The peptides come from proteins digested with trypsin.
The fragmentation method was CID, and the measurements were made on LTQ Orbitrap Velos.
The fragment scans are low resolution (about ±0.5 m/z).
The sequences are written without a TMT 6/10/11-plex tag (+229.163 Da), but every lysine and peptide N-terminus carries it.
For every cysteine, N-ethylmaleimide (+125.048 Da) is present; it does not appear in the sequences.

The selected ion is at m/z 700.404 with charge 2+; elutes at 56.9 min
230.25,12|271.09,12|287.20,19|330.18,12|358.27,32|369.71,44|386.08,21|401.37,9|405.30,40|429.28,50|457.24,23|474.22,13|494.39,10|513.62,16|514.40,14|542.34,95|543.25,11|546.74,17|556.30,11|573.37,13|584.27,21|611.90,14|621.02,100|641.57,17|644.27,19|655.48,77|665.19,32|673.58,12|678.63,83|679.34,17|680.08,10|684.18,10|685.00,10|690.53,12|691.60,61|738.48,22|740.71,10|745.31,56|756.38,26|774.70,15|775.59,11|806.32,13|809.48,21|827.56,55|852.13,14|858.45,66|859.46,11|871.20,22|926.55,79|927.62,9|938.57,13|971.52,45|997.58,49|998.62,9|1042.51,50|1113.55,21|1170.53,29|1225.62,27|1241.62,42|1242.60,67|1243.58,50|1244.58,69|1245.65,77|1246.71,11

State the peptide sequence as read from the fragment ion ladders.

In neutral form, the 2+ precursor at m/z 700.404 has a mass of 1398.793 Da.

y ladder, starting at 19.018 for water plus a proton, read from the C-terminus:
y ion 474.22: +455.20 = a stretch that the mass alone does not identify
y ion 573.37: +99.15 = V
y ion 644.27: +70.90 = A
y ion 745.31: +101.04 = T
y ion 858.45: +113.14 = L/I
y ion 971.52: +113.07 = L/I
y ion 1042.51: +70.99 = A
y ion 1113.55: +71.04 = A
Intact peptide (MH+) less the final y ion: 286.25 = G with the terminal +229.16

b-ion ladder, read starting at the N-terminus, from a single proton (1.007):
b1 287.20: +286.19 = G with the terminal +229.16
b2 358.27: +71.07 = A
b3 429.28: +71.01 = A
b4 542.34: +113.06 = L/I
b5 655.48: +113.14 = L/I
b6 756.38: +100.90 = T
b7 827.56: +71.18 = A
b8 926.55: +98.99 = V
b9 997.58: +71.03 = A
b10 1225.62: +228.04 = C(+125.05)
Step from the final b ion to the whole peptide (MH+ - H2O): 156.17 = R

Sequence matched: GAALITAVACR (theoretical mass 1398.786 Da). The steps do not tell L from I, so the letters chosen there are not shown by the ladders.

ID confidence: 0.99
What each peak is:
ion	m/z
b4	542.34
b8	926.55
b5	655.48
y7	858.45
parent-H2O++	691.60
y6	745.31
b7	827.56
y9	1042.51
b3	429.28
b9	997.58
y8	971.52
b2	358.27
b10	1225.62
b6	756.38
y3-NH3	457.24
b6-H2O	738.48
y10	1113.55
b7-H2O	809.48
y5	644.27
b1	287.20
y4	573.37
y3	474.22
a2	330.18
b4 isotope	543.25
y7 isotope	859.46
y4-NH3	556.30
b8 isotope	927.62
a3	401.37
b9 isotope	998.62